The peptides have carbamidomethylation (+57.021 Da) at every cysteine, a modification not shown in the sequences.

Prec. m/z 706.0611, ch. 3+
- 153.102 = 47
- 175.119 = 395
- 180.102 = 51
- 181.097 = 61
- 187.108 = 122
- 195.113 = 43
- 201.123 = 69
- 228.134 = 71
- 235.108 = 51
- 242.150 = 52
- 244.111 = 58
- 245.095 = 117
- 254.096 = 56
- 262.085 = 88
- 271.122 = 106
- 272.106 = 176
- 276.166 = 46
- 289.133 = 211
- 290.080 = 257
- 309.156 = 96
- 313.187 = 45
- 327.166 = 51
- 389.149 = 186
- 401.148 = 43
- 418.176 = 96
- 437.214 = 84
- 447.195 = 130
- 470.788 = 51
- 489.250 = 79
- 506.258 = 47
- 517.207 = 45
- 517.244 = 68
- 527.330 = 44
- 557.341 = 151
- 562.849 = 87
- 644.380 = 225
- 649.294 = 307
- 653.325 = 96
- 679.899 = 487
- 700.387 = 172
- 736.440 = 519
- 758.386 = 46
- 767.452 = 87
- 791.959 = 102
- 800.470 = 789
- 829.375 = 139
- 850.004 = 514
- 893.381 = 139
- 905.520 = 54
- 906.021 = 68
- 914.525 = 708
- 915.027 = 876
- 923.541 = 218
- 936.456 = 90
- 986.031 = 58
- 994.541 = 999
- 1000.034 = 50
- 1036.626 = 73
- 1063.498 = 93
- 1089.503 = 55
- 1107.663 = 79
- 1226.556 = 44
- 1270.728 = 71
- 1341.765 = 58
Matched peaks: y1 = 175.12, y5 = 557.34, y9++ = 470.79, y10++ = 527.33, y11++ = 562.85, y12++ = 644.38, y13++ = 679.90, y14++ = 736.44, y15++ = 800.47, y16++ = 850.00, y17++ = 914.53, y18++ = 994.54, b2 = 289.13, b3 = 418.18, b4 = 517.24, b6 = 758.39, y7-NH3 = 767.45, y9-NH3 = 923.54, y10-NH3 = 1036.63, y11-NH3 = 1107.66, y12-NH3 = 1270.73, y13-NH3 = 1341.77, y15-NH3++ = 791.96, y17-H2O++ = 905.52, y17-NH3++ = 906.02, y18-NH3++ = 986.03, b2-H2O = 271.12, b2-NH3 = 272.11, b3-NH3 = 401.15, a4 = 489.25, precursor-NH3+++ = 700.39, VS internal = 187.11, VQ internal = 228.13, AY internal = 235.11, QL internal = 242.15, CE-CO internal = 262.09, CE internal = 290.08, QLA internal = 313.19, CEV internal = 389.15, CEVQ internal = 517.21, y17++ isotope = 915.03
ID: KCEVQLAYAIGVARPVSVR
Reliability: confident
Runners-up: nothing close
Modified residues: only the fixed ones; Elemental formula: C93H158N28O26S; Share of listed intensity explained: 81%; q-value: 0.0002; From protein: S-adenosylmethionine synthase (metK, A3DHM4); Residues: 305-323; Organism: Acetivibrio thermocellus; Neutral mass: 2115.161 Da; Order taken from the database: G11-R14, P15-V18

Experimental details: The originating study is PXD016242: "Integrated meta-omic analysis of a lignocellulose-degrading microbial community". Sample conditions: organism: SEM1b microbial consortium (Ruminiclostridium thermocellum, Coprothermobacter proteolyticus, Methanothermobacter thermautotrophicus and others); material: cells from culture; medium: spruce cellulose medium; time: 23 h. The peptides come from proteins digested with trypsin. The mass spectrometer used was Q Exactive, with HCD as the fragmentation method.